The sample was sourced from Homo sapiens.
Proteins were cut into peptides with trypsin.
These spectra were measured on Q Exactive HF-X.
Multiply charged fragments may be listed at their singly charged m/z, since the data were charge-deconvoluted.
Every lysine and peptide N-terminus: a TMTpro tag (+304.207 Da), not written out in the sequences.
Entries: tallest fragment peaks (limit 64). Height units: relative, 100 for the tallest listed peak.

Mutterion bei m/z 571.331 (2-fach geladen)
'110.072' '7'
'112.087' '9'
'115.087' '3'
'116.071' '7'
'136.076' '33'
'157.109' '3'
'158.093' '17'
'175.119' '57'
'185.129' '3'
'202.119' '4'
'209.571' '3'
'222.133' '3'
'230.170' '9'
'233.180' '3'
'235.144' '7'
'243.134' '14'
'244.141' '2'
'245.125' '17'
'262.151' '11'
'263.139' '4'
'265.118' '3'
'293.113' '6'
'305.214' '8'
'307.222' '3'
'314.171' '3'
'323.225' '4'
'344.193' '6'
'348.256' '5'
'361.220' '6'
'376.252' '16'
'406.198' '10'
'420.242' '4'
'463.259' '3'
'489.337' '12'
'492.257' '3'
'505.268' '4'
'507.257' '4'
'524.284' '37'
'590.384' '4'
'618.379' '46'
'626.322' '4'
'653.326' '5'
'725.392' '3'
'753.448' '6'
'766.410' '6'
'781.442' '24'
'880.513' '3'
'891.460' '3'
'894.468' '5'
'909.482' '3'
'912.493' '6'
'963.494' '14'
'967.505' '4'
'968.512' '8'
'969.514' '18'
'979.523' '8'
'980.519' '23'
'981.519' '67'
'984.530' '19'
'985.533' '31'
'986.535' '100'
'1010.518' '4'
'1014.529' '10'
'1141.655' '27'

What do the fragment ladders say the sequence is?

The uncharged mass of the precursor at m/z 571.331 (2+) is 1140.647 Da.

Reading from the C-terminal end, the y series starts at water plus a proton (19.018):
y1 175.119: +156.101 = R
y2 262.151: +87.032 = S
y3 361.220: +99.069 = V
y4 524.284: +163.064 = Y
y5 653.326: +129.042 = E
y6 766.410: +113.084 = L/I
Delta (MH+ - last y): 375.24 = A with the terminal +304.21

b series, read from the N-terminus, beginning at a proton (1.007):
b1 376.252: +375.245 = A with the terminal +304.21
b2 489.337: +113.085 = L/I
b3 618.379: +129.042 = E
b4 781.442: +163.063 = Y
b5 880.513: +99.071 = V
Last b ion to whole peptide (MH+, less water): 243.13 = possibly R + S (order not shown)

Match: ALEYVSR, calculated mass 1140.646 Da. Note that the steps do not separate L from I.

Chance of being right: 99%
Fragment annotation: 112.087 immonium R-NH3, 136.076 immonium Y, 157.109 y1-H2O, 158.093 y1-NH3, 175.119 y1, 244.141 y2-H2O, 245.125 y2-NH3, 262.151 y2, 305.214 whole tag, 344.193 y3-NH3, 348.256 a1, 361.220 y3, 376.252 b1, 406.198 int(LEY), 489.337 b2, 505.268 int(LEYV), 507.257 y4-NH3, 524.284 y4, 590.384 a3, 618.379 b3, 653.326 y5, 753.448 a4, 766.410 y6, 781.442 b4, 880.513 b5, 1141.655 p